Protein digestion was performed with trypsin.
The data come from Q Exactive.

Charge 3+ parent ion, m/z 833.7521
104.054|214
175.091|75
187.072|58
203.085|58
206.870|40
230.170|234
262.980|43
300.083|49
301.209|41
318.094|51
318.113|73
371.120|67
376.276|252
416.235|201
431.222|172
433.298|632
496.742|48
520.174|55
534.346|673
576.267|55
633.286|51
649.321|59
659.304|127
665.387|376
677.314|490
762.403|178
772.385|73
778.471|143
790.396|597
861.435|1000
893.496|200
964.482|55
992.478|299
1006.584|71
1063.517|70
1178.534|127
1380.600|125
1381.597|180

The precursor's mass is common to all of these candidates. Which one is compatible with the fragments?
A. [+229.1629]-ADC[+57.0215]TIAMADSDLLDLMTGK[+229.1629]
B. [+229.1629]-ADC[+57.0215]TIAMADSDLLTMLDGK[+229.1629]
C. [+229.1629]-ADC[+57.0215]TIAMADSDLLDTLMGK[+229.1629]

Chosen: A ([+229.1629]-ADC[+57.0215]TIAMADSDLLDLMTGK[+229.1629]).

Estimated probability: 99%
Matched peaks: 104.054 = imm(M), 175.091 = int. AM-CO, 187.072 = int. AD, 203.085 = int. AM, 230.170 = intact tag, 300.083 = int. DSD-H2O, 301.209 = b1, 318.094 = int. DSD, 318.113 = int. MAD, 376.276 = y1, 416.235 = b2, 433.298 = y2, 534.346 = y3, 576.267 = b3, 649.321 = a4, 659.304 = b4-H2O, 665.387 = y4, 677.314 = b4, 762.403 = a5, 772.385 = b5-H2O, 778.471 = y5, 790.396 = b5, 861.435 = b6, 893.496 = y6, 964.482 = a7, 992.478 = b7, 1006.584 = y7, 1063.517 = b8, 1178.534 = b9, 1380.600 = b11, 1381.597 = b11 isotope